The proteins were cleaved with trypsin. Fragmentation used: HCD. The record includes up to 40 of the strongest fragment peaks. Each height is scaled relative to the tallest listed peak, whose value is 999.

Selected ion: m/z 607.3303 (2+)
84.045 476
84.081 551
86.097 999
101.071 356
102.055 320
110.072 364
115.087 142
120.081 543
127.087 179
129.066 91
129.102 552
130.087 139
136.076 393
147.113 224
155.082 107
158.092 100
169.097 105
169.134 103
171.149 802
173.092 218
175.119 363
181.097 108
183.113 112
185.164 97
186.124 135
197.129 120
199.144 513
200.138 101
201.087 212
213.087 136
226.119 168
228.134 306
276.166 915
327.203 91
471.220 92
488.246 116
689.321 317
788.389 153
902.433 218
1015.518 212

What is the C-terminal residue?
That is arginine (R).

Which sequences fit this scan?
VVLNVSNPDTR, probability 99%

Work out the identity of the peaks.
86.097,immonium L/I
276.166,y2
171.149,a2
199.144,b2
175.119,y1
689.321,y6
228.134,internal-LN
902.433,y8
1015.518,y9
788.389,y7
213.087,internal-PD
488.246,y4
200.138,internal-LN-CO
158.092,y1-NH3
471.220,y4-NH3
327.203,internal-VLN

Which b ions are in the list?
b2.

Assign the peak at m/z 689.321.
The ion at m/z 689.321 is y6, corresponding to the last 6 residues (SNPDTR), charge 1+.

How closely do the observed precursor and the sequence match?
The mass error is -0.2 ppm, as the calculated m/z is 607.3304.